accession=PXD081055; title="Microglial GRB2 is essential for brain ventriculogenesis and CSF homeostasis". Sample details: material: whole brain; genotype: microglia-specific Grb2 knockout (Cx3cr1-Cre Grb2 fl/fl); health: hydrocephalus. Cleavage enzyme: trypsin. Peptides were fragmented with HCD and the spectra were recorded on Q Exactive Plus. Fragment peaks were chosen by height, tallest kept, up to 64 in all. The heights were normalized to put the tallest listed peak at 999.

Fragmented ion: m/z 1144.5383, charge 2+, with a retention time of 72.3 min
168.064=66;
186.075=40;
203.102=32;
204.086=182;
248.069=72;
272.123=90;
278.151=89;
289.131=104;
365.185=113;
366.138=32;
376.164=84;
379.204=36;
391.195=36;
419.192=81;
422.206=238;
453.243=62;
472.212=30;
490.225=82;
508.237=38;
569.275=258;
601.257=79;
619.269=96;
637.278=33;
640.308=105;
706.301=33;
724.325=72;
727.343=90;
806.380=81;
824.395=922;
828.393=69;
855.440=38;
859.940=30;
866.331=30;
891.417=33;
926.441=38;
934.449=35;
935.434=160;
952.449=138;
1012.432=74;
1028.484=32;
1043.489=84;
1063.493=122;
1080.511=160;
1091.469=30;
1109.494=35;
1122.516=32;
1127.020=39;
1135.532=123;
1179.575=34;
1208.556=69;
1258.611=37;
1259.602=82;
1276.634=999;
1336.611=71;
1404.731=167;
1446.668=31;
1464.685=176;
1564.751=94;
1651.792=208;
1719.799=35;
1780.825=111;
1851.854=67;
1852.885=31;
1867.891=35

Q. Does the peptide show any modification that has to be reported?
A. Yes, record carbamidomethylation on C8.

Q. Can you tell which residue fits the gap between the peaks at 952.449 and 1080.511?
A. A gap of 128.062 fits glutamine (Q), residue mass 128.059.

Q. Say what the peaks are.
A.
m/z 278.151: y2
m/z 365.185: y3
m/z 422.206: y4
m/z 569.275: y5
m/z 640.308: y6
m/z 727.343: y7
m/z 824.395: y8
m/z 952.449: y9
m/z 1080.511: y10
m/z 1179.575: y11
m/z 1276.634: y12
m/z 1404.731: y13
m/z 1564.751: y14
m/z 1651.792: y15
m/z 1780.825: y16
m/z 1851.854: y17
m/z 926.441: y17^2
m/z 1043.489: y19^2
m/z 203.102: b2
m/z 508.237: b5
m/z 637.278: b6
m/z 724.325: b7
m/z 1012.432: b9
m/z 1109.494: b10
m/z 1208.556: b11
m/z 1336.611: b12
m/z 1464.685: b13
m/z 1719.799: b16
m/z 806.380: y8-18
m/z 934.449: y9-18
m/z 935.434: y9-17
m/z 1063.493: y10-17
m/z 1258.611: y12-18
m/z 1259.602: y12-17
m/z 272.123: b3-18
m/z 419.192: b4-18
m/z 490.225: b5-18
m/z 619.269: b6-18
m/z 706.301: b7-18
m/z 866.331: b8-18
m/z 1091.469: b10-18
m/z 1446.668: b13-18
m/z 1135.532: precursor-18^2
m/z 248.069: int SC[Carbamidomethyl]
m/z 289.131: int C[Carbamidomethyl]K
m/z 376.164: int SC[Carbamidomethyl]K
m/z 453.243: int PVQQ

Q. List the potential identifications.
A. {"TTSFAESC[Carbamidomethyl]KPVQQPSAFGSMK": "confident"}

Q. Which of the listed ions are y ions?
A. y2, y3, y4, y5, y6, y7, y8, y9, y10, y11, y12, y13, y14, y15, y16, y17 and y19.

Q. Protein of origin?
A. Glycogen synthase kinase-3 beta (Gsk3b, Q9WV60), residues 7 to 27.